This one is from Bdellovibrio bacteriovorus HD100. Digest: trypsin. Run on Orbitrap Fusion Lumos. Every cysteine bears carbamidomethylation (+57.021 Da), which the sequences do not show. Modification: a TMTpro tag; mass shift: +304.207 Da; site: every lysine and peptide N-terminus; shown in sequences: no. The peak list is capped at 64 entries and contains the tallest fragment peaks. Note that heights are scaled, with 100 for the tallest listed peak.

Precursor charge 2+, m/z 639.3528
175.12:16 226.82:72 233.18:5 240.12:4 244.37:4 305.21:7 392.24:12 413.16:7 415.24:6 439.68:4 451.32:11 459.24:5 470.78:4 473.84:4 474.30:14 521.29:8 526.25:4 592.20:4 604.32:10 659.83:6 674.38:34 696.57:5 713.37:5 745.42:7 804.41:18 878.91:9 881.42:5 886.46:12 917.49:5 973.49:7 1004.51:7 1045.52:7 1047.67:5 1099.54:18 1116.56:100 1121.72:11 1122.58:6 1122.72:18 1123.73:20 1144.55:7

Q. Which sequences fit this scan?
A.
#1 SPDAEISVR (99%)

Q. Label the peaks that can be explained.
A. 175.12 -> y1, 305.21 -> whole tag, 392.24 -> b1, 413.16 -> internal PDAE, 474.30 -> y4, 526.25 -> internal PDAEI, 604.32 -> b3, 674.38 -> y6, 804.41 -> b5, 886.46 -> y8, 917.49 -> b6, 1004.51 -> b7

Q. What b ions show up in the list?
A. b1, b3, b5, b6 and b7.

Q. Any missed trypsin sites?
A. No site was missed.

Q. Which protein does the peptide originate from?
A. Uncharacterized protein (Bd1813, Q6MM34), residues 62 to 70.